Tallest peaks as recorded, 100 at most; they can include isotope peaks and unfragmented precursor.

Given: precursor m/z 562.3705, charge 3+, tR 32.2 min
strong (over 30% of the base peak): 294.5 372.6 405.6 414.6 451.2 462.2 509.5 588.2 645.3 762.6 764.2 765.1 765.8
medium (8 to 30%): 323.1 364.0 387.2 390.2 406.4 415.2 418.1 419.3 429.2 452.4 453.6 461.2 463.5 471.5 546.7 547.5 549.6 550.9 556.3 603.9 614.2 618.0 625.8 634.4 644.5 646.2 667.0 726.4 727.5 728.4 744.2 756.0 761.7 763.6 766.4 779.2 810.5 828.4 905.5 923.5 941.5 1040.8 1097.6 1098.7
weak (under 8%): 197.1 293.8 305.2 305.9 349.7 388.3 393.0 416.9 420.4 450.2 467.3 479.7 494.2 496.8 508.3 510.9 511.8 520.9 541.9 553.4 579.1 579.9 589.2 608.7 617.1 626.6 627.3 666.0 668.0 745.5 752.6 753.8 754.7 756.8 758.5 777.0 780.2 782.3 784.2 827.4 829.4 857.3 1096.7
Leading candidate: (itraq8)-IPVITLVGHK(itraq8)
Estimated confidence: firm
Error: +2.1 ppm
Explained intensity: 51%
Source protein: Pre-mRNA-splicing factor PRP46 (PRP46, Q12417)
Protein positions: 257-266
Taxon: Saccharomyces cerevisiae
Interpreted peaks: 294.5: y2²⁺, 323.1: y3²⁺, 372.6: y4²⁺, 390.2: a1, 405.6: b5-H2O²⁺, 414.6: b5²⁺, 418.1: b1, 429.2: y5²⁺, 451.2: y1, 452.4: y1 iso1, 462.2: b6-H2O²⁺, 471.5: b6²⁺, 479.7: y6²⁺, 520.9: b7²⁺, 549.6: b8²⁺, 556.3: p-H2O³⁺, 588.2: y2, 589.2: y2 iso1, 614.2: b3, 618.0: b9²⁺, 627.3: y3-H2O, 634.4: y9²⁺, 645.3: y3, 646.2: y3 iso1, 726.4: y4-H2O, 727.5: b4, 744.2: y4, 828.4: b5, 829.4: b5 iso1, 857.3: y5, 923.5: b6-H2O, 941.5: b6, 1040.8: b7, 1097.6: b8, 1098.7: b8 iso1

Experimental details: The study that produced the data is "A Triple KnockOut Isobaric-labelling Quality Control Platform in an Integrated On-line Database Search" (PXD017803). Sampled organism(s): Saccharomyces cerevisiae. Proteins were subjected to digestion with trypsin. Fragmentation mode: CID. Fragment tolerance: 0.5 m/z.